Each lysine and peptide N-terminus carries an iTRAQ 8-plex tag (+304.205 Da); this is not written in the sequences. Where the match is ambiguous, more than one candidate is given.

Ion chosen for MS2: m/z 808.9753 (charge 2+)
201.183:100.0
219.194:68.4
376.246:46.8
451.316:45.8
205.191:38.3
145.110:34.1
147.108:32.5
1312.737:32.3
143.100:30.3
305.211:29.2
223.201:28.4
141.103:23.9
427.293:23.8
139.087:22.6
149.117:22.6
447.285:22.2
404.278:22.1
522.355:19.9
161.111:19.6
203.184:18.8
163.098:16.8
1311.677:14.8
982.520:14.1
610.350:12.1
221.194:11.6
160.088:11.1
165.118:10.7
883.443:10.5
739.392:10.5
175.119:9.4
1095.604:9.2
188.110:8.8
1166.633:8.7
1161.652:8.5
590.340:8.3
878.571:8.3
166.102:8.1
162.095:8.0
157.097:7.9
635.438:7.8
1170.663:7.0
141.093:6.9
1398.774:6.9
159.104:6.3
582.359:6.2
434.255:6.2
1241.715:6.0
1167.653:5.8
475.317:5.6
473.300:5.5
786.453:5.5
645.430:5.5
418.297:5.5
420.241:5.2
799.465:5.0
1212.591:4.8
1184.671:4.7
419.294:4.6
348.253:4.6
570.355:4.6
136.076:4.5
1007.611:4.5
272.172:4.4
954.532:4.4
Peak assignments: Y immonium (136.08), cleaved tag (305.21), a1 (348.25), b1 (376.25), a2 (419.29), b2 (447.29), y1 (451.32), y2 (522.36), a3 (582.36), b3 (610.35), y3 (635.44), b4 (739.39), y6 (878.57), b6 (883.44), b7 (982.52), y7 (1007.61), b8 (1095.60), b9 (1166.63), y8 (1170.66), y9 (1241.72)
Putative peptide: AAYESGVLAK
Est. probability: 99%
Alternatives: none found
Modified residues: only the fixed ones
Molecular formula: C59[13C]14H121N17[15N]2O21
Precursor error: -2.1 ppm
Matched intensity: 28%
Cleavages seen: 8 of 9
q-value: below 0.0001
Precursor neutral mass: 1615.936 Da
Order not shown by the fragments: S5-G6

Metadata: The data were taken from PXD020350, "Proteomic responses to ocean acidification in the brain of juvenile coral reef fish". Derived from Acanthochromis polyacanthus. Recorded for this sample: material: whole brain; time: juvenile, 5 weeks old; extract: protein, tryptic peptides, SCX fractionated; mixed channels: control and elevated CO2 (short-term, long-term, inter-generational) for sensitive and tolerant parental phenotypes. Peptides were generated by digestion with trypsin. Acquisition instrument: Q Exactive HF.